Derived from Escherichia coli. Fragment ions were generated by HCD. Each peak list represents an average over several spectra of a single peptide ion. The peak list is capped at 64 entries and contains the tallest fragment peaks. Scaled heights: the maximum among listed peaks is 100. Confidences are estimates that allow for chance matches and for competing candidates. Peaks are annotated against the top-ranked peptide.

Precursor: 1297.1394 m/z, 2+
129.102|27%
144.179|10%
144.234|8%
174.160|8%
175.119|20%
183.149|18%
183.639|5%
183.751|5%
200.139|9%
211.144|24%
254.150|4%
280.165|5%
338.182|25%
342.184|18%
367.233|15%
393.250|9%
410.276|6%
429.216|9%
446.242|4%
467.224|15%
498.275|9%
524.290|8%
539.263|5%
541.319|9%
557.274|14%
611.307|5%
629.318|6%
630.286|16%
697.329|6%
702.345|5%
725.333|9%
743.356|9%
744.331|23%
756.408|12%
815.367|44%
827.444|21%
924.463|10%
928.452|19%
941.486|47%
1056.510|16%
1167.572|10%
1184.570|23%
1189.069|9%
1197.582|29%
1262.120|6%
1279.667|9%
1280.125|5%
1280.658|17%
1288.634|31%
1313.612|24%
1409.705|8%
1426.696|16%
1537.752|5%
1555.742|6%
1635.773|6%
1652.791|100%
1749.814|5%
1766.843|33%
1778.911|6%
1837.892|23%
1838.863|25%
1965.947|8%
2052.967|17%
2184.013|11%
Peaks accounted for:
175.119 y1
338.182 y2
467.224 y3
630.286 y4
744.331 y5
815.367 y6
928.452 y7
1056.510 y8
1184.570 y9
1313.612 y10
1426.696 y11
1555.742 y12
1652.791 y13
1766.843 y14
2052.967 y17
2184.013 y18
1197.582 y20++
200.139 b2
410.276 b4
541.319 b5
756.408 b7
827.444 b8
941.486 b9
1167.572 b11
1280.658 b12
1409.705 b13
1778.911 b16
1635.773 y13-NH3
1749.814 y14-NH3
1189.069 y20-NH3++
280.165 b3-NH3
393.250 b4-NH3
524.290 b5-NH3
924.463 b9-NH3
1288.634 precursor-NH3++
183.149 int PI-CO
211.144 int PI
342.184 int PIM
429.216 int PIMS
557.274 int PIMSQ
Rank 1: AKPIMSQANPELEQQIANYEYR
Confidence: very high, 98%
PTMs: none
Chemical formula: C113H177N31O37S
Calculated monoisotopic mass: 2592.2642 Da
Cleavages seen: 18 of 21
From protein: Putative polysaccharide export protein GfcE (gfcE, P0A932)
Residues: 65-86
Taxon: Escherichia coli
Order not fixed by the main ion series: A1-K2, P3-I4, S6-Q7